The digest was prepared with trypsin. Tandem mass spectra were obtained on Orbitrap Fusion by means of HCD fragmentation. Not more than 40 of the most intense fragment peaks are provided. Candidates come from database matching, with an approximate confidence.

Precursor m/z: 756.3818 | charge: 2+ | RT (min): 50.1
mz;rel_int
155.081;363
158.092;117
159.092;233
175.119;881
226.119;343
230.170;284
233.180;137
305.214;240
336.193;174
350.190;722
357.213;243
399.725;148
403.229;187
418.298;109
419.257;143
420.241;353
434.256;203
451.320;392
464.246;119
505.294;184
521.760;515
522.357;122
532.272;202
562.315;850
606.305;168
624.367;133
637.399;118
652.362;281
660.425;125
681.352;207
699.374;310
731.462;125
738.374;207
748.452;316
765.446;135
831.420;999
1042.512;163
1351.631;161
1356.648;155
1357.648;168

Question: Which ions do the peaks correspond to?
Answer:
175.119 → y1 +R
403.229 → y3 +ID
532.272 → y4 +E
831.420 → y7 +GLE
419.257 → b1 +[TMTpro]-N
681.352 → b3 +FD
738.374 → b4 +G
158.092 → y1-NH3
305.214 → cleaved tag

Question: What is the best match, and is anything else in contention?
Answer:
1) [TMTpro]-NFDGLEEIDR, 0.90

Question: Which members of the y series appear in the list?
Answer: y1, y3, y4 and y7.

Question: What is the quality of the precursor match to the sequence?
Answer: That is an error of -6.5 ppm, since the calculated m/z is 756.3867.